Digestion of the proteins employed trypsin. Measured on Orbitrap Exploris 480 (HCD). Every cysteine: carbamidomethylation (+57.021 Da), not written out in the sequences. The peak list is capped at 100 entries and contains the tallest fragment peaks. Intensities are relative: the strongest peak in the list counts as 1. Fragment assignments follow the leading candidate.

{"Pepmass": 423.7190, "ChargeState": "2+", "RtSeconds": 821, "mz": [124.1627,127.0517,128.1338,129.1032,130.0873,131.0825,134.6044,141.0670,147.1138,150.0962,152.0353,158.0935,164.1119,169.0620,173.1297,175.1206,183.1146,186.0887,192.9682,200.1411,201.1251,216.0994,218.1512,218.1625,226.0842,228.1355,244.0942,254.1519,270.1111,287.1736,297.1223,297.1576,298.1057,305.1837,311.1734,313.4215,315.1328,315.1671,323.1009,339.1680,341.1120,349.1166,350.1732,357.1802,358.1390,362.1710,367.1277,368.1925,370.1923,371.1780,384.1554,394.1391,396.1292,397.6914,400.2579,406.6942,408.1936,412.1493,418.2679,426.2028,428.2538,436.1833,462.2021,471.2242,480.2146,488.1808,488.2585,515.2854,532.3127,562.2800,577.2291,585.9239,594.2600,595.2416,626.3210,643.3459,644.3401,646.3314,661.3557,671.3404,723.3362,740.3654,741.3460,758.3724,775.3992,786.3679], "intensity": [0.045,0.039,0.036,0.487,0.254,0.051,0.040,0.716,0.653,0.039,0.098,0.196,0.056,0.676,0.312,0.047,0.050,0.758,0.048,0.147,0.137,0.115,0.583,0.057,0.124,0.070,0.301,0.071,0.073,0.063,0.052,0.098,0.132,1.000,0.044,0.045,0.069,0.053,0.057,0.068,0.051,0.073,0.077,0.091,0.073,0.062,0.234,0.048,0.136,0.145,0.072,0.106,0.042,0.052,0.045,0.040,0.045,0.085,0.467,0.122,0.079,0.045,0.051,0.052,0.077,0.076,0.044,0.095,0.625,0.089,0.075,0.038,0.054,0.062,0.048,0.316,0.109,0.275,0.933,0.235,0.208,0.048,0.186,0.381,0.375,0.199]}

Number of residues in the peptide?
Peptide length = 8 residues.

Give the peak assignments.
[(147.1138, "y1"), (218.1512, "y2"), (305.1837, "y3"), (418.2679, "y4"), (532.3127, "y5"), (661.3557, "y6"), (775.3992, "y7"), (186.0887, "b2"), (315.1328, "b3"), (129.1032, "y1-H2O"), (130.0873, "y1-NH3"), (200.1411, "y2-H2O"), (201.1251, "y2-NH3"), (287.1736, "y3-H2O"), (400.2579, "y4-H2O"), (515.2854, "y5-NH3"), (643.3459, "y6-H2O"), (758.3724, "y7-NH3"), (169.0620, "b2-NH3"), (297.1223, "b3-H2O"), (298.1057, "b3-NH3"), (412.1493, "b4-NH3"), (158.0935, "a2"), (216.0994, "internal NE-CO"), (226.0842, "internal NE-H2O"), (228.1355, "internal NL"), (244.0942, "internal NE"), (297.1576, "internal NLS-H2O"), (315.1671, "internal NLS"), (339.1680, "internal ENL-H2O"), (357.1802, "internal ENL"), (358.1390, "internal NEN"), (471.2242, "internal NENL")]

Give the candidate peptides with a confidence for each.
{"ANENLSAK": "99%"}